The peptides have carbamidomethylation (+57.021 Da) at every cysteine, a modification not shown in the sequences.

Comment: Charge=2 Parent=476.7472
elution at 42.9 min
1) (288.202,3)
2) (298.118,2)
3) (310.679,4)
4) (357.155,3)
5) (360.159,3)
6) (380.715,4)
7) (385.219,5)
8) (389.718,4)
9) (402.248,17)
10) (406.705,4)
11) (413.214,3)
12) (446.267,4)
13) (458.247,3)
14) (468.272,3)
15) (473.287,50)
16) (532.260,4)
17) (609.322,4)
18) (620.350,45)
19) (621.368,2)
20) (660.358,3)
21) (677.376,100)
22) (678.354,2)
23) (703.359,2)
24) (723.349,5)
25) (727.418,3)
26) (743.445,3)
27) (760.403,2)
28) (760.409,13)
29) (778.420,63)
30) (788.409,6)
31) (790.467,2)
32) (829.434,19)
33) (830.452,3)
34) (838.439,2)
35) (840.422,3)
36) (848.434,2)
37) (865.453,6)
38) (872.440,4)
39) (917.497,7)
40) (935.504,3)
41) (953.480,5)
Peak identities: {"288.202": "y_2", "402.248": "y_3", "473.287": "y_4", "620.350": "y_5", "310.679": "y_5^2+", "677.376": "y_6", "778.420": "y_7", "389.718": "y_7^2+", "865.453": "y_8", "385.219": "y_3-NH3", "660.358": "y_6-NH3", "760.409": "y_7-H2O", "380.715": "y_7-H2O^2+", "848.434": "y_8-NH3"}
Likeliest peptide: SSTGFANLR, probability 99%
Modifications: none
Theoretical neutral mass: 951.4774 Da
Precursor error: +2.6 ppm
Share of listed intensity explained: 75%
Cleavages seen: 7 of 8
From protein: Tail fiber protein (A0A6M4B7C7)
Protein positions: 47-55
Specificity: one end was not made by the enzyme
Stretches of unproven order: L8-R9

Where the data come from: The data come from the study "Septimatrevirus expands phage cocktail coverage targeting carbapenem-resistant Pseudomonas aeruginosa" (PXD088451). Septimatrevirus and Pbunavirus phages were isolated and characterized for host range against carbapenem-resistant Pseudomonas aeruginosa, cytotoxicity and cocktail stability. Proteomics was used to characterize a purified phage preparation (virion proteins); a single run is deposited. The digesting enzyme was trypsin. Recorded on timsTOF HT.